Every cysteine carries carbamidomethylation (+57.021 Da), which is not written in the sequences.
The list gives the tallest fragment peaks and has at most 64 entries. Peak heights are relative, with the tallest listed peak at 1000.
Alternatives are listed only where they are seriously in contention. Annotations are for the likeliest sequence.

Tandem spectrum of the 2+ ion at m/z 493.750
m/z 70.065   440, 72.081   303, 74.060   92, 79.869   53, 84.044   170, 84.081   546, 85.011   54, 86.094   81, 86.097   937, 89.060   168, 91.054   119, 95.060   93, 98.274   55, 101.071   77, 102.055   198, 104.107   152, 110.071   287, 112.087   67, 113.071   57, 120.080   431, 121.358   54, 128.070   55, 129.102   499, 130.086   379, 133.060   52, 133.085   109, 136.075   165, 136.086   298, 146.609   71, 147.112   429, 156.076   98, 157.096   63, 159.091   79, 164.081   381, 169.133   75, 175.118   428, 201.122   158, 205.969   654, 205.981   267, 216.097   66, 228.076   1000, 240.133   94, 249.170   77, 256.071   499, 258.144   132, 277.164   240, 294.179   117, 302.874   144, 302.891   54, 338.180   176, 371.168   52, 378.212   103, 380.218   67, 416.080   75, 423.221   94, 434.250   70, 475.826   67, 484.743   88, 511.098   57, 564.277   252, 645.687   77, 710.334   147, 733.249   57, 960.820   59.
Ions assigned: 147.112 = y1, 423.221 = y3, 710.334 = y6, 164.081 = b1, 277.164 = b2, 378.212 = b3, 564.277 = b5, 129.102 = y1-18, 130.086 = y1-17, 258.144 = y2-18, 136.086 = a1, 249.170 = a2, 484.743 = p-18^2, 74.060 = imm T, 84.044 = imm E-18, 84.081 = imm K-17, 86.097 = imm L/I, 102.055 = imm E, 110.071 = imm H, 120.080 = imm F
Interpretation: (+26)-HLTGEFEK (confidence 85%)
Mods: an acetaldehyde adduct on the N-terminus; Theoretical neutral mass: 985.4869 Da; Share of listed intensity explained: 46%; Cleavages seen: 5 of 7

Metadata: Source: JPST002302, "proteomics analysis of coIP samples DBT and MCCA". The sample originates from Mus musculus. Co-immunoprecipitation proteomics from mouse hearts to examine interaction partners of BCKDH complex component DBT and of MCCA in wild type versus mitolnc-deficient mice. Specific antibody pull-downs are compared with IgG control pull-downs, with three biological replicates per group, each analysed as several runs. Sample details: treatment: anti-DBT antibody pull-down. Proteolytic enzyme: trypsin. Tandem mass spectra were obtained on Q Exactive by means of HCD fragmentation.